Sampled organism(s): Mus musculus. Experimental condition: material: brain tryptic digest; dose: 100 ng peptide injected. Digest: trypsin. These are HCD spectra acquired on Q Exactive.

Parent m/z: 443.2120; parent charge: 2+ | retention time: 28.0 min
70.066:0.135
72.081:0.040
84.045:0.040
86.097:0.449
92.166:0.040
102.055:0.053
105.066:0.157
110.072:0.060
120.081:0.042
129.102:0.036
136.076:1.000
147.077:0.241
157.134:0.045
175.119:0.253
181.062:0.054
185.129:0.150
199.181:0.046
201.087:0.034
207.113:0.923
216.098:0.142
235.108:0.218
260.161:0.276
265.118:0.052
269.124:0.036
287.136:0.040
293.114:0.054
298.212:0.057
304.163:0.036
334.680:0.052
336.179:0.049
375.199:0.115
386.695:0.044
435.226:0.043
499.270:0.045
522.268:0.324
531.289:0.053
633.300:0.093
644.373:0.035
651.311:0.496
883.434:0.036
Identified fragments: 175.119 -> y1, 304.163 -> y2, 375.199 -> y3, 522.268 -> y4, 651.311 -> y5, 235.108 -> b2, 287.136 -> y2-NH3, 633.300 -> y5-H2O, 207.113 -> a2, 201.087 -> internal AE, 265.118 -> internal YE-CO, 293.114 -> internal YE, 84.045 -> E-H2O immonium, 102.055 -> E immonium, 120.081 -> F immonium, 136.076 -> Y immonium
Peptide: AYEFAER - 99%
Modified residues: none
Elemental formula: C40H56N10O13
Mass error: +7.5 ppm
Cleavages seen: 5 of 6
Observed mass: 884.409 Da